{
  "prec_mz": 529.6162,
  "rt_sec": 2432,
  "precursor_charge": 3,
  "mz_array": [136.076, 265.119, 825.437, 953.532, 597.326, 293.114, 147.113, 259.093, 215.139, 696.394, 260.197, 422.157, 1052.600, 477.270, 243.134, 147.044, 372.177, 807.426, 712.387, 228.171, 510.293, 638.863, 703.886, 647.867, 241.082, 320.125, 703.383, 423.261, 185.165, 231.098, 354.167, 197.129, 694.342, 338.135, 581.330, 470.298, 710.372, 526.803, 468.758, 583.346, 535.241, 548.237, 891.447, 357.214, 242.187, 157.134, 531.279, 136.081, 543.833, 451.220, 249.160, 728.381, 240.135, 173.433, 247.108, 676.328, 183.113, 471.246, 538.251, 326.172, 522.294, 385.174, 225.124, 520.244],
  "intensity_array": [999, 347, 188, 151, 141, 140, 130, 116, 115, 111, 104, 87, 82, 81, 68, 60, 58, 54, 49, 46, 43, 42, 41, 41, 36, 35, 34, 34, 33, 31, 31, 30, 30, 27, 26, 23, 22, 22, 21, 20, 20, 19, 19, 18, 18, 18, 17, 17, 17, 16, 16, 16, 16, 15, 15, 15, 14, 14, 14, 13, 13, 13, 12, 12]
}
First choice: YEEIVKEVSSYLK
Certainty: high, 99%
Calculated mass: 1585.8239 Da
Error: +1.8 ppm
Matched intensity: 89%
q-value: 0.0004
Precursor neutral mass: 1585.827 Da
Fragment matches: y1 = 147.11, y2 = 260.20, y3 = 423.26, y4 = 510.29, y5 = 597.33, y6 = 696.39, y7 = 825.44, y8 = 953.53, y8++ = 477.27, y9 = 1052.60, y9++ = 526.80, y10++ = 583.35, y11++ = 647.87, y12++ = 712.39, b2 = 293.11, b3 = 422.16, b4 = 535.24, b7 = 891.45, y2-H2O = 242.19, y7-H2O = 807.43, y8-NH3++ = 468.76, y11-H2O++ = 638.86, y12-H2O++ = 703.38, a2 = 265.12, int(EI-CO) = 215.14, int(EI-H2O) = 225.12, int(VK) = 228.17, int(EE-CO) = 231.10, int(EE-H2O) = 241.08, int(EI) = 243.13, int(EE) = 259.09, int(SSY-H2O) = 320.13, int(SSY) = 338.14, int(EEI-H2O) = 354.17, int(VKE) = 357.21, int(EEI) = 372.18, int(SSYL) = 451.22, int(EIVK) = 470.30, int(EEIV) = 471.25, immonium Y = 136.08, y12-H2O++ 13C = 703.89

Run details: Protein digestion was performed with trypsin. The mass spectrometer used was Orbitrap Fusion, with HCD as the fragmentation method.